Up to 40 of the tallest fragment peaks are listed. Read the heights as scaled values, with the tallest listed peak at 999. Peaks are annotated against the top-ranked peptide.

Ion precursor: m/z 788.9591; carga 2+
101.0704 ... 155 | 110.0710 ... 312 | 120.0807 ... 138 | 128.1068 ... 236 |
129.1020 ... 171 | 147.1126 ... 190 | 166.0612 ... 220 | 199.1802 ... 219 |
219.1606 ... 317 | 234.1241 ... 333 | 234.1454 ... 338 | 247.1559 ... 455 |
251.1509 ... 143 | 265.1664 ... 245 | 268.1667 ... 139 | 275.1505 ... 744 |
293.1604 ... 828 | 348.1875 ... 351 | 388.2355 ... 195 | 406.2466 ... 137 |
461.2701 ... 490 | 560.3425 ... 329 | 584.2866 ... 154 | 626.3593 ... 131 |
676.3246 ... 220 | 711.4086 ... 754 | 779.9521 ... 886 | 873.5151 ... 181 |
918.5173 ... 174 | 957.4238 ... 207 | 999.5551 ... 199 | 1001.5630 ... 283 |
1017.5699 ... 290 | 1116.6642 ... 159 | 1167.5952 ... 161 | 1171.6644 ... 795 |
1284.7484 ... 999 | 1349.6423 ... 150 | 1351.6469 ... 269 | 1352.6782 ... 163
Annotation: imm Q (101.07) | imm H (110.07) | a1 (128.11) | y1-H2O (129.10) | y1 (147.11) | y2 (234.15) | internal HL (251.15) | a2 (265.17) | b2-H2O (275.15) | b2 (293.16) | y3 (348.19) | b3-H2O (388.24) | b3 (406.25) | y4 (461.27) | y5 (560.34) | y13++ (711.41) | precursor-H2O++ (779.95) | y8 (873.52) | b9-H2O (999.56) | y9 (1001.56) | b9 (1017.57) | y11 (1171.66) | y12 (1284.75)
Putative IDs:
  [+42.0106]-LHLGLQDVVVLNSK: 99%
Modifications: acetylation on the N-terminus; Calculated mass: 1575.8984 Da; Protein: Steroid 21-hydroxylase (CYP21A2, P08686); Observed mass: 1575.904 Da; Residues whose order the peaks leave open: G4-L5, D7-V9

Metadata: The sample comes from Homo sapiens. The peptides result from digestion with trypsin. Tandem mass spectra were obtained by HCD.